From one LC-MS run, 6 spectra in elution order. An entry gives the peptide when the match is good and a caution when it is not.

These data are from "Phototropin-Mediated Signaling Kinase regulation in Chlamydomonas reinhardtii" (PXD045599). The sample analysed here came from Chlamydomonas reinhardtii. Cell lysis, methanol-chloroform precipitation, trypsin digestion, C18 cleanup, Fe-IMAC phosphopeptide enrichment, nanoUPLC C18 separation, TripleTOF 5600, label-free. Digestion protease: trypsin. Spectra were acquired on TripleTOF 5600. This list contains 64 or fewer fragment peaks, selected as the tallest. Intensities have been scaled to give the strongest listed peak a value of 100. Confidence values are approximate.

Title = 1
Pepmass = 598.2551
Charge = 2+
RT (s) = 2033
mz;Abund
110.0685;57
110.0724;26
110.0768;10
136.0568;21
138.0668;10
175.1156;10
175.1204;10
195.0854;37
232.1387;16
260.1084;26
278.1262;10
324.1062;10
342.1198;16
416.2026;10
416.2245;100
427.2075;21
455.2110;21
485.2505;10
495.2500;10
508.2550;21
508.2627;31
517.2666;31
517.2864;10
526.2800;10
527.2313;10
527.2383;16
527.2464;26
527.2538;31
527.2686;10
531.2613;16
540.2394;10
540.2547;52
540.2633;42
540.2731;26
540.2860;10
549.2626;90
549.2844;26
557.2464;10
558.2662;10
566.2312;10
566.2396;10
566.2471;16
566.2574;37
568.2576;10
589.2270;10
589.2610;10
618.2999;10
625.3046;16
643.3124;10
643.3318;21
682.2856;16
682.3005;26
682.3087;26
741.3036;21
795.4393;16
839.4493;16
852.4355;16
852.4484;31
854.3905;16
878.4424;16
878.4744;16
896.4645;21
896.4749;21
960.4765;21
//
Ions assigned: [(110.0724, "imm H"), (175.1204, "y1"), (195.0854, "b2"), (232.1387, "y2"), (278.1262, "b3-CH4SO"), (324.1062, "b3-H2O"), (342.1198, "b3"), (416.2245, "y4"), (455.2110, "b4"), (485.2505, "y5-H3PO4"), (549.2626, "precursor-H3PO4²⁺"), (643.3124, "y7-H3PO4"), (682.3005, "b7-H3PO4"), (741.3036, "y7"), (854.3905, "y8")]
Proposed peptide: HGM(+15.99)LGTS(+79.97)PSGR [secure]

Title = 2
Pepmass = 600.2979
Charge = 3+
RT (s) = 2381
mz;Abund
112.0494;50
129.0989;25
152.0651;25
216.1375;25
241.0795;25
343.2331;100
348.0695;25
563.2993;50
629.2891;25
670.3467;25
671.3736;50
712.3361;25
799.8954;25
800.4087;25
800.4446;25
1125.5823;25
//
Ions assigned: [(343.2331, "y3"), (563.2993, "y10²⁺"), (629.2891, "b11²⁺"), (671.3736, "y6"), (799.8954, "y14²⁺"), (800.4087, "y7"), (1125.5823, "y10")]
Proposed peptide: EAEESKPVEEEAQPVK [probable]

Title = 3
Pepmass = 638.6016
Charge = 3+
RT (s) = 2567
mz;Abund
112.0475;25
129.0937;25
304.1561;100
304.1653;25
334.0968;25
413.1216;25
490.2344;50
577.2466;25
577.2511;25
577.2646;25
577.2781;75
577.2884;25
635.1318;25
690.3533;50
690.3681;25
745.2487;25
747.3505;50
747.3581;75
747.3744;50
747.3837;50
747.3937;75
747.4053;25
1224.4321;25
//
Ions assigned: [(304.1653, "y2"), (490.2344, "y4"), (577.2511, "y5"), (690.3533, "y6"), (745.2487, "b7-H2O"), (747.3581, "y7"), (1224.4321, "b12")]
Proposed peptide: EGDEM(+15.99)GQAM(+15.99)DAGLSADER [probable]

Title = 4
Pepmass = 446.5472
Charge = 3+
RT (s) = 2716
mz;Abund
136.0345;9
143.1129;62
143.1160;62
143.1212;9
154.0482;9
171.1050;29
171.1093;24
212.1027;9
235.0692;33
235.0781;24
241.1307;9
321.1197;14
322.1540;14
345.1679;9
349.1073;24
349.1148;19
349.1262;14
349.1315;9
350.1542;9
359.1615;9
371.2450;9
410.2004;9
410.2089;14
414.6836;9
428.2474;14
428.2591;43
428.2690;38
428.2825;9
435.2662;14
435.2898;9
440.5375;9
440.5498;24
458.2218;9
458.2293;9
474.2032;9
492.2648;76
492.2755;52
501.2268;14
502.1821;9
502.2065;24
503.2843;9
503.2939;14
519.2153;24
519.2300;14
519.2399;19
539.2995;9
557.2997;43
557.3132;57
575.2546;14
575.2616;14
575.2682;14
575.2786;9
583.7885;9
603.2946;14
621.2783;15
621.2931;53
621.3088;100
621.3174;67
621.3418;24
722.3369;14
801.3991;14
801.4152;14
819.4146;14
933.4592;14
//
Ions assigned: [(143.1160, "a2"), (322.1540, "y2"), (371.2450, "y3-CH4SO"), (410.2089, "y7²⁺"), (428.2690, "y4-CH4SO"), (440.5375, "precursor-H2O³⁺"), (458.2218, "y8-H2O²⁺"), (492.2648, "y4"), (501.2268, "b5-H2O"), (502.2065, "b5-NH3"), (519.2300, "b5"), (557.3132, "y5-CH4SO"), (575.2546, "y10-H2O²⁺"), (603.2946, "y5-H2O"), (621.3088, "y5"), (801.3991, "y7-H2O"), (819.4146, "y7"), (933.4592, "y8")]
Proposed peptide: AVSM(+15.99)NPTEGLM(+15.99)R [secure]

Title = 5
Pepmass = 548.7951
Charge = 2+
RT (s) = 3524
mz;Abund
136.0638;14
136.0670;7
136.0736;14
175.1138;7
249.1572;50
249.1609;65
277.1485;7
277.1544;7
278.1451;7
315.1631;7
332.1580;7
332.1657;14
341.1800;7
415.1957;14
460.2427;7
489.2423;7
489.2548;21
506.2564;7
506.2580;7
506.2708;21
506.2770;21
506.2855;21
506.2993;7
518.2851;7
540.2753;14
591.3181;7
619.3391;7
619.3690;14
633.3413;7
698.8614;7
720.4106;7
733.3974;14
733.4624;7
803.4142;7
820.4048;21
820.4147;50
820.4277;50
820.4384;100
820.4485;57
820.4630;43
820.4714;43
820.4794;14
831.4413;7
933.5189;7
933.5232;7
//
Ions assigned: [(136.0736, "imm Y"), (249.1609, "a2"), (277.1544, "b2"), (489.2423, "b4-NH3"), (506.2580, "b4"), (540.2753, "precursor-NH3²⁺"), (591.3181, "y5"), (820.4277, "y7"), (933.5189, "y8")]
Proposed peptide: YLTQM(+15.99)TVPK [probable]

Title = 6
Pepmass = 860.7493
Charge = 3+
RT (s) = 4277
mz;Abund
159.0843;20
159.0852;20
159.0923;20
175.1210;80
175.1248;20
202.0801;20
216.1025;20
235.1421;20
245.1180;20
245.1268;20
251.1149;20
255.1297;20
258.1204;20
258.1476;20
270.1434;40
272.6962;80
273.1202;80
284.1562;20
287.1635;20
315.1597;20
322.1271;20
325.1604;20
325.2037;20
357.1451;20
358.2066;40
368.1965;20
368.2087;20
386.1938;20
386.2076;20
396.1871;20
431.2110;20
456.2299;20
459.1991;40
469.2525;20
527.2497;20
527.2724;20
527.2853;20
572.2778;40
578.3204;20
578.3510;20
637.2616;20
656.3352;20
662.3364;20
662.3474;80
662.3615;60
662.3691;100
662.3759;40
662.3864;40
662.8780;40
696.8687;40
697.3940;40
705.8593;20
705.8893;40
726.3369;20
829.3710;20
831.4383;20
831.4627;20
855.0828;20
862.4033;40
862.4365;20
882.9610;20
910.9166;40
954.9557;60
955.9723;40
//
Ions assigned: [(159.0923, "imm W"), (175.1210, "y1"), (258.1476, "b3"), (273.1202, "y2-NH3"), (368.1965, "b5-H2O"), (386.2076, "b5"), (572.2778, "b6"), (578.3204, "y10²⁺"), (662.3615, "y12²⁺"), (696.8687, "y13-H3PO4²⁺"), (831.4383, "y7"), (910.9166, "y17²⁺"), (955.9723, "y19-H3PO4²⁺")]
Proposed peptide: LGSGAWTSGGTDS(+79.97)PAPARPSFPLDR [uncertain] or LGSGAWTSGGT(+79.97)DSPAPARPSFPLDR [outside chance] or LGSGAWTS(+79.97)GGTDSPAPARPSFPLDR [outside chance]